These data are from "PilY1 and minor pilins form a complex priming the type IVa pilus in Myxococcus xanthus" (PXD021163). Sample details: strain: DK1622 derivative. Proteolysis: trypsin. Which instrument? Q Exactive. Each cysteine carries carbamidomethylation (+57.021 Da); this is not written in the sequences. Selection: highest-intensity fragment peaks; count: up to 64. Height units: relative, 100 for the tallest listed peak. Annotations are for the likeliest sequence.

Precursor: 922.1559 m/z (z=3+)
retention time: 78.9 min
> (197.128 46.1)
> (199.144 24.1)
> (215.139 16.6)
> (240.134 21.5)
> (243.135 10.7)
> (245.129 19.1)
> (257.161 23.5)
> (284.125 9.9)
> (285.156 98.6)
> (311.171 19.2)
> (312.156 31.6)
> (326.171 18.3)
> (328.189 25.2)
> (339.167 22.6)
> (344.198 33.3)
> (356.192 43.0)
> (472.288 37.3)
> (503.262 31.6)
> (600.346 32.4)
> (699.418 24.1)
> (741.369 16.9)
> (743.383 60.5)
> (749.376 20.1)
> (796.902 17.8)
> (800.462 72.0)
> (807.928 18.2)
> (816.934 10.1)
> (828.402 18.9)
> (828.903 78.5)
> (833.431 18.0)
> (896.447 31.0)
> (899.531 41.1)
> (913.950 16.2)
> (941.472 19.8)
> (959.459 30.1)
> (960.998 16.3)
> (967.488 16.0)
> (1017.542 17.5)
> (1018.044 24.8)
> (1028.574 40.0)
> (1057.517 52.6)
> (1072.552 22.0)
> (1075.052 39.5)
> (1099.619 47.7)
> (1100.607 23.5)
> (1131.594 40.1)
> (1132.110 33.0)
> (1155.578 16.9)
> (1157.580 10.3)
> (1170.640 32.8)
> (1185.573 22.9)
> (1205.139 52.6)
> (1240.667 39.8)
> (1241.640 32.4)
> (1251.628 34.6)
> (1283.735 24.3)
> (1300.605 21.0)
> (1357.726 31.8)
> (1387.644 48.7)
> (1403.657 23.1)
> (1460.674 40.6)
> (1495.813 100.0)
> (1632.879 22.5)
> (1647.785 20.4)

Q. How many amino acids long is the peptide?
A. Length: 25 residues.

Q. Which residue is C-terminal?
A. It is arginine (R).

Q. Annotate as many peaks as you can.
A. 472.29 [y4], 600.35 [y5], 699.42 [y6], 800.46 [y7], 899.53 [y8], 1028.57 [y9], 1099.62 [y10], 1170.64 [y11], 1283.74 [y12], 1495.81 [y14], 1632.88 [y15], 816.93 [y15^2], 961.00 [y17^2], 1017.54 [y18^2], 1075.05 [y19^2], 1131.59 [y20^2], 1205.14 [y21^2], 1240.67 [y22^2], 285.16 [b3], 356.19 [b4], 503.26 [b5], 741.37 [b13^2], 833.43 [b15^2], 807.93 [y15-H2O^2], 339.17 [b4-NH3], 1251.63 [b11-H2O], 257.16 [a3], 197.13 [int. PV], 326.17 [int. PDL], 1018.04 [y18^2 13C]

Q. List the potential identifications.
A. GNIAFLDLCKHPDLAAEVTVQPVTR (almost certain, 99%)

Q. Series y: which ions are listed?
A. y4, y5, y6, y7, y8, y9, y10, y11, y12, y14, y15, y17, y18, y19, y20, y21 and y22.